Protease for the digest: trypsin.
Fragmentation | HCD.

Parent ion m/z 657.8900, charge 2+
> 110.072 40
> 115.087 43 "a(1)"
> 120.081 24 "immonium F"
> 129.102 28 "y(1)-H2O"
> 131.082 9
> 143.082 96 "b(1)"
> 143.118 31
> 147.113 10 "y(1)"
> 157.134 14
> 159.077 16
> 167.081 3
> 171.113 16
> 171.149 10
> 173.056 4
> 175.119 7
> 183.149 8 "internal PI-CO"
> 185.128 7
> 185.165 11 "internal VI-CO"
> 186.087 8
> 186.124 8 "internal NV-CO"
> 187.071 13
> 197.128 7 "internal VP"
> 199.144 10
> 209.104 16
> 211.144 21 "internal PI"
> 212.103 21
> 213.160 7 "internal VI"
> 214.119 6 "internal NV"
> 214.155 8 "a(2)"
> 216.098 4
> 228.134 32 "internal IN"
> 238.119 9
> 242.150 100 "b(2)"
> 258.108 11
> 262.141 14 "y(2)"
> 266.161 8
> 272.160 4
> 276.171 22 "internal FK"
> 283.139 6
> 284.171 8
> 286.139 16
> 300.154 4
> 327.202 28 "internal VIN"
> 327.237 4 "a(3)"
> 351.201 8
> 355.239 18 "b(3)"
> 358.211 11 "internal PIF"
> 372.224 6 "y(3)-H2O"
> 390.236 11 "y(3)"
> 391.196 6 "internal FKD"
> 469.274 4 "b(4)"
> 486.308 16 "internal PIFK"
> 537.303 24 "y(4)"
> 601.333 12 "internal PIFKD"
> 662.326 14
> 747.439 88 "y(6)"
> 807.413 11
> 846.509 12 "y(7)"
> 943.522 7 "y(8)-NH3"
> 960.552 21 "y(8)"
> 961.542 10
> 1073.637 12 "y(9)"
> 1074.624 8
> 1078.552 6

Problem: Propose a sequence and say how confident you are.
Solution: (+43.01)-VVINVPIFKDK (99%)

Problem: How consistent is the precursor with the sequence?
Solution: m/z calculated: 657.8926. Resulting error: -4.0 ppm.

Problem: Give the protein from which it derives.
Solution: Glutamate--cysteine ligase catalytic subunit (GCLC, P48506), residues 201 to 211.